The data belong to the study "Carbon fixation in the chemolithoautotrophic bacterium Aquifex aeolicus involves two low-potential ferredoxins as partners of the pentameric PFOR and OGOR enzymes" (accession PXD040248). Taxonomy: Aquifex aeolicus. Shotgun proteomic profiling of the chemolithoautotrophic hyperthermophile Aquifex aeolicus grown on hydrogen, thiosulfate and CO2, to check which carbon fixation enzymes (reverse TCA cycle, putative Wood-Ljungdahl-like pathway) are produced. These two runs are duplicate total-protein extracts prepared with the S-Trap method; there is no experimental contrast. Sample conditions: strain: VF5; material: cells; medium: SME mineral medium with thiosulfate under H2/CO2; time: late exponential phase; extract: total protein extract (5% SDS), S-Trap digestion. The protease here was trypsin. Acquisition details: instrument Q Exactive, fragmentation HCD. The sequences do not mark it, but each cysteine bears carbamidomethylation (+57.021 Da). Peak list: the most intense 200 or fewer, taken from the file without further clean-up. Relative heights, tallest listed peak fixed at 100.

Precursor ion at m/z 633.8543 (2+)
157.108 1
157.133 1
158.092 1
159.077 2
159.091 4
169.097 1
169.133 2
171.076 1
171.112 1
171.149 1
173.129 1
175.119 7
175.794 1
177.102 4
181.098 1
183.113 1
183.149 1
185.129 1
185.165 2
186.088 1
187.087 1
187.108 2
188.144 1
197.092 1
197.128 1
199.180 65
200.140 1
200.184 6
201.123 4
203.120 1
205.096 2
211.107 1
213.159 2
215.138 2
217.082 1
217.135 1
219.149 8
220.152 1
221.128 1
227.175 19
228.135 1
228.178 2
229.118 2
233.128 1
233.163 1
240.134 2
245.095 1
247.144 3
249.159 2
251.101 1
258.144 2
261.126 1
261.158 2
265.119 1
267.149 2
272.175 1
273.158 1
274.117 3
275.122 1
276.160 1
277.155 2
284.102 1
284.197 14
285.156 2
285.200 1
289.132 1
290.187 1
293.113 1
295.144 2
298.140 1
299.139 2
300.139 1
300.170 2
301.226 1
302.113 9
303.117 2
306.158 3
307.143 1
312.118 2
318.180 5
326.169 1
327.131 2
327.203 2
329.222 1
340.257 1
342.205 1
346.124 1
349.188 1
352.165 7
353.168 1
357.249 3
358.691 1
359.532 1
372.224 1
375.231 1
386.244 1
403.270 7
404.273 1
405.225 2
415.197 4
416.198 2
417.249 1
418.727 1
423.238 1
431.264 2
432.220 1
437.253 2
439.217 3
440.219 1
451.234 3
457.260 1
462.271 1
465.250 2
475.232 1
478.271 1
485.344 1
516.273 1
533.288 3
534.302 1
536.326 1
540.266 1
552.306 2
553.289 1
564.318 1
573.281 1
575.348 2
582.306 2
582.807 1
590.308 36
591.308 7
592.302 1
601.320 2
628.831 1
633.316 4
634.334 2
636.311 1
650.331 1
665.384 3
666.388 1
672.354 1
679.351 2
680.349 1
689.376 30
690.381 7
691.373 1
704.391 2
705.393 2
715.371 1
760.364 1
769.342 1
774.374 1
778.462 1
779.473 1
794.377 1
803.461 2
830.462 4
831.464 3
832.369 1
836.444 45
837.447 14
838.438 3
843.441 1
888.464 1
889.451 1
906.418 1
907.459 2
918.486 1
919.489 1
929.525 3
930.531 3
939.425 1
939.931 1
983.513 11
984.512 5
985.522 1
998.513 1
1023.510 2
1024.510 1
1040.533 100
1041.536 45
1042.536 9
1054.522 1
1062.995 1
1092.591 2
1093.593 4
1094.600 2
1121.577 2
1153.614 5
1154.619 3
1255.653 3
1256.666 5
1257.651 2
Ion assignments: 157.108 y1-H2O, 158.092 y1-NH3, 171.112 int. IG, 175.119 y1, 177.102 int. GF-CO, 186.088 int. GQ, 199.180 a2, 200.140 int. QV-CO, 200.184 a2 isotope, 205.096 int. GF, 219.149 int. FV-CO, 220.152 int. FV-CO isotope, 227.175 b2, 228.135 int. QV, 228.178 b2 isotope, 247.144 int. FV, 267.149 int. FF-CO, 284.197 b3, 285.156 int. VGQ, 285.200 b3 isotope, 289.132 y2-NH3, 295.144 int. FF, 306.158 y2, 318.180 int. IGF, 352.165 int. GFF, 353.168 int. GFF isotope, 403.270 a4, 404.273 a4 isotope, 405.225 y3, 416.198 int. GQVM, 418.727 y7^2+, 431.264 b4, 432.220 int. FVGQ, 451.234 int. GFFV, 465.250 int. IGFF, 533.288 y4, 573.281 y5-NH3, 590.308 y5, 591.308 y5 isotope, 672.354 y6-NH3, 689.376 y6, 690.381 y6 isotope, 836.444 y7, 837.447 y7 isotope, 983.513 y8, 984.512 y8 isotope, 985.522 y8 2nd isotope, 1023.510 y9-NH3, 1024.510 y9-NH3 isotope, 1040.533 y9, 1041.536 y9 isotope, 1042.536 y9 2nd isotope, 1092.591 b10, 1153.614 y10, 1154.619 y10 isotope
Candidate sequences:
1. LIGFFVGQVMR 0.99
PTMs: none
Monoisotopic mass: 1265.6954 Da
Precursor error: -1.1 ppm
Matched intensity: 71%
Protein's organism: Aquifex aeolicus
Order not fixed by the main ion series: none